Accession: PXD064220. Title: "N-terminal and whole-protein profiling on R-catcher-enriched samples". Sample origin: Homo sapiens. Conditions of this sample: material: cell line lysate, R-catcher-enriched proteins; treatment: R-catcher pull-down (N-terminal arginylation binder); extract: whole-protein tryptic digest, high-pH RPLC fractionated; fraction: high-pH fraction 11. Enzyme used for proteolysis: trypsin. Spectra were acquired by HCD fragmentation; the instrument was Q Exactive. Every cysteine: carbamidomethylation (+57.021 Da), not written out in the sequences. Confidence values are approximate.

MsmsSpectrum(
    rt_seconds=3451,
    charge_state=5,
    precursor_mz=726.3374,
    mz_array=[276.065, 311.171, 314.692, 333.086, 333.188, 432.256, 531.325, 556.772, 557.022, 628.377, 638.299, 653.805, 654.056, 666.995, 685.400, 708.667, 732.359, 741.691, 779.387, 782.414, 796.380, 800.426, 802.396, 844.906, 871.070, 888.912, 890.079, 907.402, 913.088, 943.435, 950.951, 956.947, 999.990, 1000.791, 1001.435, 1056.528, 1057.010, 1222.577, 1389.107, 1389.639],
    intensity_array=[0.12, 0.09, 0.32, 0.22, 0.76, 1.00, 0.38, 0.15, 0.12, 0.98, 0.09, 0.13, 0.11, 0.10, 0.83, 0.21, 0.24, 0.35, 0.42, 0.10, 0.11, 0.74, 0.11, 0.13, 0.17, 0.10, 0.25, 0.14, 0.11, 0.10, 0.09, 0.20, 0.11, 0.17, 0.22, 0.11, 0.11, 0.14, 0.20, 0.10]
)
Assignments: 333.188 y3 +GTR, 432.256 y4 +V, 531.325 y5 +V, 628.377 y6 +P, 314.692 y6²⁺, 685.400 y7 +G, 800.426 y8 +N[Deamidated], 956.947 b16²⁺, 638.299 b16³⁺, 708.667 b18³⁺ +PN, 741.691 b19³⁺ +V, 779.387 b20³⁺ +I, 871.070 b22³⁺ +CD, 890.079 b23³⁺ +G, 782.414 y8-H2O, 943.435 y9-NH3, 1389.107 y25-NH3²⁺, 276.065 internal-CD, 311.171 internal-PNV, 333.086 internal-CDG
Possible identities:
* DHRPPCAQEAPRNM[Oxidation]VHPNVICDGCN[Deamidated]GPVVGTR (confidence 80%)
Measured neutral mass: 3626.651 Da